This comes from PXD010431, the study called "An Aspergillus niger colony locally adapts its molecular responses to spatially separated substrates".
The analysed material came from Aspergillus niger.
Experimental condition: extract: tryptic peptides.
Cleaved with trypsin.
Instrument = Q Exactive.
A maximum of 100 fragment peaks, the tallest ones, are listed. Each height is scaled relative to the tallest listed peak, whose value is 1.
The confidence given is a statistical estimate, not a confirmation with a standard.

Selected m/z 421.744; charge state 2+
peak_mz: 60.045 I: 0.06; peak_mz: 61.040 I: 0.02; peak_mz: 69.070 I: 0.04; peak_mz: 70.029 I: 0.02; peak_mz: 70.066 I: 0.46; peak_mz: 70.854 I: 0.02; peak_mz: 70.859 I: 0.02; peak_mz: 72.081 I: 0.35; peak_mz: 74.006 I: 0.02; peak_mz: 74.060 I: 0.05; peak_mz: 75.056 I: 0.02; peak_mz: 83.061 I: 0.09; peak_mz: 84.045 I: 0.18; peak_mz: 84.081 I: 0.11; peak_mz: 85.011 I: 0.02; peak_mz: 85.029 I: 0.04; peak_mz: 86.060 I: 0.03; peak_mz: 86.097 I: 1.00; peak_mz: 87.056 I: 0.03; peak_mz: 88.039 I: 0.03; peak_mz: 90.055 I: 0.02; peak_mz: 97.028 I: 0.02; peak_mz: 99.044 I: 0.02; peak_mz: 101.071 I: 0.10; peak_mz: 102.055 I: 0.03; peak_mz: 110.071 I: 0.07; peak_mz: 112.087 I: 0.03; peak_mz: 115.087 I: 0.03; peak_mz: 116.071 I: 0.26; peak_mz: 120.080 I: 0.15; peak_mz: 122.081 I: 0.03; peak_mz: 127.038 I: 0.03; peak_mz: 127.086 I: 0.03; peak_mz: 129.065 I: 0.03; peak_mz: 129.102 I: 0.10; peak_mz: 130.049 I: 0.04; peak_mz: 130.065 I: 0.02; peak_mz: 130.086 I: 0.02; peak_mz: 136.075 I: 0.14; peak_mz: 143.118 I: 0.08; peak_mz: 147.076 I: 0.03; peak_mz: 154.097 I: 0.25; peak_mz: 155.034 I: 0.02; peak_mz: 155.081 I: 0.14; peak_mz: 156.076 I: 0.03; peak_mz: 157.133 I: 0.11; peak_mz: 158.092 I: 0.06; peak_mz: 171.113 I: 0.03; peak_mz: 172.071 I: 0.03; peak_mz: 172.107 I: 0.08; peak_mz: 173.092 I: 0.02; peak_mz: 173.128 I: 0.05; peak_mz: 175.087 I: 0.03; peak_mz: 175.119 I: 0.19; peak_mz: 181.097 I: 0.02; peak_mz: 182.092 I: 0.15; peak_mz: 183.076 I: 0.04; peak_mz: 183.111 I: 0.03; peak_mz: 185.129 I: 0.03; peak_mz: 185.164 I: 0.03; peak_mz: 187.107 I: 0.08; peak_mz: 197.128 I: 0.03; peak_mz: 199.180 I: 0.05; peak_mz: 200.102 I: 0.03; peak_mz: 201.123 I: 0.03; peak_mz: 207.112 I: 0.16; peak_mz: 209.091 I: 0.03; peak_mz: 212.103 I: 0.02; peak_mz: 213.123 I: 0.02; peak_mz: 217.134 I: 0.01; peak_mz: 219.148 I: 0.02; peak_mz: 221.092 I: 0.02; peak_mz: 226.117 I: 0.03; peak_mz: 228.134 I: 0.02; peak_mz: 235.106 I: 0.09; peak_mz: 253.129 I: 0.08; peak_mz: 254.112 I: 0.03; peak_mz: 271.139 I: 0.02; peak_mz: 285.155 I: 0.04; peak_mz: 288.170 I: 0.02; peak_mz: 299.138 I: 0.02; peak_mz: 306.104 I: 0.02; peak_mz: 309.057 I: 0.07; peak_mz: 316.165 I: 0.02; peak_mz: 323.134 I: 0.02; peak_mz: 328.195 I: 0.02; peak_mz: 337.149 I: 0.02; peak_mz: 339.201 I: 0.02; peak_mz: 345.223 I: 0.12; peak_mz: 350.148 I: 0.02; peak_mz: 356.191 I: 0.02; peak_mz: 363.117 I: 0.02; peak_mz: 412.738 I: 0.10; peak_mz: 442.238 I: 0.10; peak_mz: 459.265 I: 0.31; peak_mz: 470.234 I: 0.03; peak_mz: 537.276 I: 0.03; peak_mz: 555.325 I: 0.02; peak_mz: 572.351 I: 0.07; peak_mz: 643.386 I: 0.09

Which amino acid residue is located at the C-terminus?
Arginine [R].

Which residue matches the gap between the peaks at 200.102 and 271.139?
The observed gap, 71.037, agrees with the residue mass of alanine (A), 71.037.

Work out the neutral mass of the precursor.
841.473 Da, from (m/z − 1.00728) × 2.

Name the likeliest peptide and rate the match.
QAAINGIR
Reliability: almost certain, 99%

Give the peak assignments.
84.045 = immonium Q-NH3; 86.097 = immonium L/I; 87.056 = immonium N; 101.071 = a1; 112.087 = immonium R-NH3; 158.092 = y1-NH3; 172.107 = a2; 175.119 = y1; 182.092 = b2-H2O; 183.076 = b2-NH3; 200.102 = b2; 253.129 = b3-H2O; 254.112 = b3-NH3; 271.139 = b3; 285.155 = int ING; 328.195 = y3-NH3; 345.223 = y3; 356.191 = int AING; 412.738 = p-H2O++; 442.238 = y4-NH3; 459.265 = y4; 537.276 = b6-H2O; 555.325 = y5-NH3; 572.351 = y5; 643.386 = y6